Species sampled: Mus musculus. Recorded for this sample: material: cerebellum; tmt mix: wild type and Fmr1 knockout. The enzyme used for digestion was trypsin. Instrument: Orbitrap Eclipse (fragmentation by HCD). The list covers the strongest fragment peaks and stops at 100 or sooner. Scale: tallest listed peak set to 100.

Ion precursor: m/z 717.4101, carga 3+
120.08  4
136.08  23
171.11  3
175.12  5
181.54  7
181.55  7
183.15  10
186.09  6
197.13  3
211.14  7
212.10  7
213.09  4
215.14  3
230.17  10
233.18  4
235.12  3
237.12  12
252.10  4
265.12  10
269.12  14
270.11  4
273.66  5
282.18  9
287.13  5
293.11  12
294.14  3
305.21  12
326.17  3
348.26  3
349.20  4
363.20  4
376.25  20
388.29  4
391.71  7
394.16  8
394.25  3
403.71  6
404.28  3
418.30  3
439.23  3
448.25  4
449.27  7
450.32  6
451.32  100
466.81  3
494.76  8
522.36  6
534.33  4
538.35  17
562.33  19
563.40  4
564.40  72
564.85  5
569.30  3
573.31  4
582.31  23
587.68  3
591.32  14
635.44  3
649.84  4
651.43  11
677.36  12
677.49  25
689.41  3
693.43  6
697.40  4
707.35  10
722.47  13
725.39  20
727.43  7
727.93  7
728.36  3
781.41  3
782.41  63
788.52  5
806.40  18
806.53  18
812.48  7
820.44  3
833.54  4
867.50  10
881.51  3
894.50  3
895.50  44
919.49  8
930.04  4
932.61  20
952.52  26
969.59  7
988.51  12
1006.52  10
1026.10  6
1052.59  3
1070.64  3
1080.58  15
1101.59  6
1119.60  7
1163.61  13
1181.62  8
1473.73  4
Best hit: (+304.21)-AWYGLGQTYEILK(+304.21) (secure)
Calculated monoisotopic mass: 2149.2069 Da | Matched intensity: 57% | Backbone bonds with an ion: 12 of 12 | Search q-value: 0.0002 | Species: Mus musculus | Order not fixed by the main ion series: none
Peak identities:
- 451.32: y1
- 564.40: y2
- 677.49: y3
- 806.53: y4
- 969.59: y5
- 1070.64: y6
- 376.25: b1
- 562.33: b2
- 725.39: b3
- 782.41: b4
- 895.50: b5
- 952.52: b6
- 1080.58: b7
- 1181.62: b8
- 1473.73: b10
- 788.52: y4-H2O
- 1163.61: b8-H2O
- 348.26: a1
- 534.33: a2
- 697.40: a3
- 867.50: a5
- 1052.59: a7
- 171.11: internal-GL
- 186.09: internal-GQ
- 237.12: internal-TY-CO
- 265.12: internal-TY
- 269.12: internal-GQT-H2O
- 287.13: internal-GQT
- 293.11: internal-YE
- 394.16: internal-TYE
- 136.08: Imm-Y
- 305.21: intact tag